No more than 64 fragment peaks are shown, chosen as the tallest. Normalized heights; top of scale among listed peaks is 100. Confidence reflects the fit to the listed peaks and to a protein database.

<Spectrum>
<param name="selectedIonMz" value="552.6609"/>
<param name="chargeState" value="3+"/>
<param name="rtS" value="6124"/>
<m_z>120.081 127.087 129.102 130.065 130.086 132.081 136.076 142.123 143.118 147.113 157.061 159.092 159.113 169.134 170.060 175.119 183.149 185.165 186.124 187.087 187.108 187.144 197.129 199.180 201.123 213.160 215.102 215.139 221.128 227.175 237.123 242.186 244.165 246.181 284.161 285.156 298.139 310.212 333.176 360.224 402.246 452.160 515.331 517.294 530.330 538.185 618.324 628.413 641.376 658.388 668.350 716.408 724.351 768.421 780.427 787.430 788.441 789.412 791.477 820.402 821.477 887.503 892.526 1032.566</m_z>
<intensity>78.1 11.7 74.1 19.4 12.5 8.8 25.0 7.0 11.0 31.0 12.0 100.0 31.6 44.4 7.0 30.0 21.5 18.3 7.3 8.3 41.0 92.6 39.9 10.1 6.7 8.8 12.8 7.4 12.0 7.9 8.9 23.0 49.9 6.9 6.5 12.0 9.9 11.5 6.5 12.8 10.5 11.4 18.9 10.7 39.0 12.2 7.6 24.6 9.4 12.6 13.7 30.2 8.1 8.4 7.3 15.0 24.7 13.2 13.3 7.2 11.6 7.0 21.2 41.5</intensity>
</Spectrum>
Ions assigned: 147.113 (y1 +K) | 244.165 (y2 +P) | 641.376 (y5 +FLH) | 788.441 (y6 +F) | 1032.566 (y8 +PF) | 187.108 (b2 +VS) | 284.161 (b3 +P) | 129.102 (y1-H2O) | 130.086 (y1-NH3) | 159.113 (a2) | 310.212 (int. PVL) | 789.412 (int. PFFFLH) | 120.081 (Imm-F)
ID: VSPVLKPFFFLHPK
Match confidence: 0.99
Runners-up: none
Mods: none
Calculated monoisotopic mass: 1654.9599 Da
Precursor mass error: +0.6 ppm
Bond coverage: 7 of 13
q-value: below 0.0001
Taxon: Dicentrarchus labrax
Order not shown by the fragments: V1-S2, V4-K6, P7-F8, F10-H12

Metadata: The origin of the sample is Dicentrarchus labrax. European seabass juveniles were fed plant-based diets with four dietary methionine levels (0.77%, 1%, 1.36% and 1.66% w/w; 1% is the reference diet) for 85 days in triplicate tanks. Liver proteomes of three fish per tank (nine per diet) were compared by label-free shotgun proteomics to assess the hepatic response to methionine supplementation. Conditions of this sample: material: liver; time: 85 days of feeding. The digestion used trypsin. Acquisition was done on Q Exactive.